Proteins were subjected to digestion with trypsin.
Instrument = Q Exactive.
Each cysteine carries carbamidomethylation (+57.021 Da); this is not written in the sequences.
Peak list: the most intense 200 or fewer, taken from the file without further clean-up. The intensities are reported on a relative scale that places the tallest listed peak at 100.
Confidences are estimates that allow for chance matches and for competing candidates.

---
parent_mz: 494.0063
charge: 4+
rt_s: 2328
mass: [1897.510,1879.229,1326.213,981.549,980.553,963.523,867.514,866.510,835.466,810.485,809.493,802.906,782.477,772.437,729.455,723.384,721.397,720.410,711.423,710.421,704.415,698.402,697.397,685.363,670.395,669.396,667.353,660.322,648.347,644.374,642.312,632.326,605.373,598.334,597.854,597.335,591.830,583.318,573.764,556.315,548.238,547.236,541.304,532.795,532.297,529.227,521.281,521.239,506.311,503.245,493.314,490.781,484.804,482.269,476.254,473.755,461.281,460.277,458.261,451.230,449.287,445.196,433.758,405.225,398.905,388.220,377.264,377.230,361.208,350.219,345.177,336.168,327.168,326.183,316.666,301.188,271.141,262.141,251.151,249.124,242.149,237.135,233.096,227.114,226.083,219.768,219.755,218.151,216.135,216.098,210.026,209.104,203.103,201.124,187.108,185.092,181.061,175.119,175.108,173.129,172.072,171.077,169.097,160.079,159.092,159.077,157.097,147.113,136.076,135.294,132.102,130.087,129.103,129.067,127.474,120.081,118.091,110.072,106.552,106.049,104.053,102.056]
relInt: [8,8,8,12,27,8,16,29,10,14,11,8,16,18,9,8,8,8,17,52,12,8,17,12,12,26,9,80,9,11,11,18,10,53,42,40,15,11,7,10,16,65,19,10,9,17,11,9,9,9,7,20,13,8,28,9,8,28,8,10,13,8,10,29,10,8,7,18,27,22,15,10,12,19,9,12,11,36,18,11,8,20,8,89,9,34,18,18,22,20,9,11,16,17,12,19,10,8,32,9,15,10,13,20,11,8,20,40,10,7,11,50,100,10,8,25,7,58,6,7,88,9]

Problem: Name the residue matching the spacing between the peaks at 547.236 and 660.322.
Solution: The observed gap, 113.086, agrees with the residue mass of leucine or isoleucine (L/I), 113.084.

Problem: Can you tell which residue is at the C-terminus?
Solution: Lysine, i.e. K.

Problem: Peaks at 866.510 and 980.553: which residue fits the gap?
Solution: The step is 114.043; asparagine (N) has residue mass 114.043 and matches it.

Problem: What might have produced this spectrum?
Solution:
1) SKESDIMTTNGVIHVVDK (confidence 99%)

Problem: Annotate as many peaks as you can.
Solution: 102.056 imm E, 104.053 imm M, 110.072 imm H, 129.103 y1-H2O, 130.087 y1-NH3, 147.113 y1, 157.097 int GV, 172.072 int NG, 175.108 int TT-CO, 185.092 int TT-H2O, 203.103 int TT, 216.098 int TN, 216.135 b2, 233.096 int MT, 237.135 int HV, 251.151 int IH, 262.141 y2, 271.141 int NGV, 327.168 b3-H2O, 345.177 b3, 350.219 int VIH, 361.208 y3, 433.758 y8++, 445.196 int ESDI, 449.287 int VIHV, 451.230 int HVVD, 460.277 y4, 461.281 y4 isotope, 482.269 y9-NH3++, 490.781 y9++, 529.227 b5-H2O, 532.297 y10-H2O++, 532.795 y10-NH3++, 541.304 y10++, 547.236 b5, 548.238 b5 isotope, 573.764 b11-H2O++, 583.318 y11-NH3++, 591.830 y11++, 597.335 y5, 632.326 a6, 642.312 b6-H2O, 648.347 y12-H2O++, 660.322 b6, 710.421 y6, 711.423 y6 isotope, 809.493 y7, 866.510 y8, 867.514 y8 isotope, 963.523 y9-NH3, 980.553 y9, 981.549 y9 isotope

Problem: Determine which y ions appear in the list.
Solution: y1, y2, y3, y4, y5, y6, y7, y8, y9, y10 and y11.